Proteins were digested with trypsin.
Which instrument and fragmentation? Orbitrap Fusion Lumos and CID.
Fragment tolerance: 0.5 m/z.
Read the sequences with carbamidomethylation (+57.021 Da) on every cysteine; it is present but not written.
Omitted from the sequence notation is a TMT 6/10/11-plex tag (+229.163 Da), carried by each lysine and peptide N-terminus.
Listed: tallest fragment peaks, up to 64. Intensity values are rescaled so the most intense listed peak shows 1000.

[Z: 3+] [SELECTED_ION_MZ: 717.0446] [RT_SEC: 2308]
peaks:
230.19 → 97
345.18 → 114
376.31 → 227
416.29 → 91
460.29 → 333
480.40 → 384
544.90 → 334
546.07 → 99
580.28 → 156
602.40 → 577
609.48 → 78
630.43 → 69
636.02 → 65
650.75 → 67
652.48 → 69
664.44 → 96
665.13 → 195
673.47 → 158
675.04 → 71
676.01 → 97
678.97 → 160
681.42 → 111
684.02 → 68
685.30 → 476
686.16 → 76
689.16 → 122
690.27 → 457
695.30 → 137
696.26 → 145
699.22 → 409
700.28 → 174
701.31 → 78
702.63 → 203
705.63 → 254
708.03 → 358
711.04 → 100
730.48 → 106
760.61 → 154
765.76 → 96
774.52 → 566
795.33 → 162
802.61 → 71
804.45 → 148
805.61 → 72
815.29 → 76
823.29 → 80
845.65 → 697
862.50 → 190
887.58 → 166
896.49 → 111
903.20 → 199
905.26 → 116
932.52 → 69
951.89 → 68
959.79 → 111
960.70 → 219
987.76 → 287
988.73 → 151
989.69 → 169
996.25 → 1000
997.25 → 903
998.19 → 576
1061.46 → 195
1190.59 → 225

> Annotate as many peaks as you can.
376.31 y1 +K, 602.40 y3 +PE, 959.79 y4 +K, 480.40 y4++, 544.90 y5++ +E, 609.48 y6++ +E, 673.47 y7++ +Q, 730.48 y8++ +N, 795.33 y9++ +E, 845.65 y10++ +T, 903.20 y11++ +D, 345.18 b1 +D, 460.29 b2 +D, 690.27 b4 +TE, 804.45 b5 +N, 932.52 b6 +Q, 1061.46 b7 +E, 1190.59 b8 +E, 774.52 b9++ +K, 887.58 b11++ +PE, 664.44 y7-H2O++, 711.04 precursor-H2O+++, 805.61 b5 13C

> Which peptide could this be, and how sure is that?
DDTENQEEKPEK
Posterior probability: 99%